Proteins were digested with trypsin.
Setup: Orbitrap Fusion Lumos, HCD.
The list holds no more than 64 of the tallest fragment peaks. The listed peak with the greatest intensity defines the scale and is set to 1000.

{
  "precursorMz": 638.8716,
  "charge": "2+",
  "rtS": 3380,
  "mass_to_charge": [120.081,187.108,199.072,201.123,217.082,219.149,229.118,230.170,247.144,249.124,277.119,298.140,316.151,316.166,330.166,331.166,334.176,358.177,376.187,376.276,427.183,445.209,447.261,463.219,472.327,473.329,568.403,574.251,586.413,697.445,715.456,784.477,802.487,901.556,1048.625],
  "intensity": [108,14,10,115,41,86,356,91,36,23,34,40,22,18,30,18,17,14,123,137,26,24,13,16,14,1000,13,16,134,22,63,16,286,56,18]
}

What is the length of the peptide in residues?
It contains 9 residues.

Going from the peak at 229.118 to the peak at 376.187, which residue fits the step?
The distance between the peaks is 147.069, which fits the residue mass of phenylalanine (F), 147.068.

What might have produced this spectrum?
VEFVSELPK[TMT6plex]
Conf.: 99%

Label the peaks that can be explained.
  376.276 y(1)
  473.329 y(2)
  586.413 y(3)
  715.456 y(4)
  802.487 y(5)
  901.556 y(6)
  1048.625 y(7)
  229.118 b(2)
  376.187 b(3)
  568.403 y(3)-H2O
  697.445 y(4)-H2O
  784.477 y(5)-H2O
  358.177 b(3)-H2O
  201.123 a(2)
  187.108 internal VS
  199.072 internal SE-H2O
  217.082 internal SE
  219.149 internal FV-CO
  247.144 internal FV
  249.124 internal EF-CO
  277.119 internal EF
  298.140 internal VSE-H2O
  316.151 internal VSE
  316.166 internal FVS-H2O
  330.166 internal SEL
  334.176 internal FVS
  463.219 internal EFVS
  120.081 immonium F
  230.170 cleaved tag

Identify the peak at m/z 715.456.
The peak at m/z 715.456 comes from y(4), that is, the last 4 residues (ELPK), charge 1+.

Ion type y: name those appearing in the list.
y1, y2, y3, y4, y5, y6 and y7.

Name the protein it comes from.
Acyl-coenzyme A synthetase ACSM1, mitochondrial (Acsm1, Q91VA0), residues 546 to 554.

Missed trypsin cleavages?
No site was missed.